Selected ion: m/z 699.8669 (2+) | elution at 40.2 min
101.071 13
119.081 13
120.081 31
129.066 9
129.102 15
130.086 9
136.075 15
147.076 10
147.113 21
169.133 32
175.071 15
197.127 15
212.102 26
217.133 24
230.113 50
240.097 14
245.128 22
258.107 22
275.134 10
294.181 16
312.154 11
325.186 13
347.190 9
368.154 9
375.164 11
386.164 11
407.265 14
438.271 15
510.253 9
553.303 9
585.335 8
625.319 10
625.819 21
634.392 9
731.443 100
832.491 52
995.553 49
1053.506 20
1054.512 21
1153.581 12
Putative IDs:
- SSTQYTPGGLLFK	confident, 99%
Modifications: none
Formula: C64H99N15O20
Calculated monoisotopic mass: 1397.7191 Da
Mass error: +0.1 ppm
Explained intensity: 66%
Cleavages seen: 8 of 12
Neutral mass: 1397.719 Da
Peptide ends: one end was not made by the enzyme
Matched peaks: 147.113 y1, 294.181 y2, 407.265 y3, 634.392 y6, 731.443 y7, 832.491 y8, 995.553 y9, 175.071 b2, 129.102 y1-H2O, 130.086 y1-NH3, 553.303 y10-H2O++, 258.107 b3-H2O, 386.164 b4-H2O, 147.076 a2, 212.102 int PGG, 230.113 int TQ, 325.186 int PGGL, 438.271 int PGGLL, 585.335 int PGGLLF, 101.071 immonium Q, 120.081 immonium F, 136.075 immonium Y

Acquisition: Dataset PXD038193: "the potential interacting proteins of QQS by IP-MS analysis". The specimen is from Arabidopsis thaliana. Recorded for this sample: material: anthers; time: flower stage 12-15; genotype: QQS overexpression (35S:QQS-GFP); extract: anti-GFP immunoprecipitation. The proteins had been digested by trypsin. These are HCD spectra acquired on LTQ.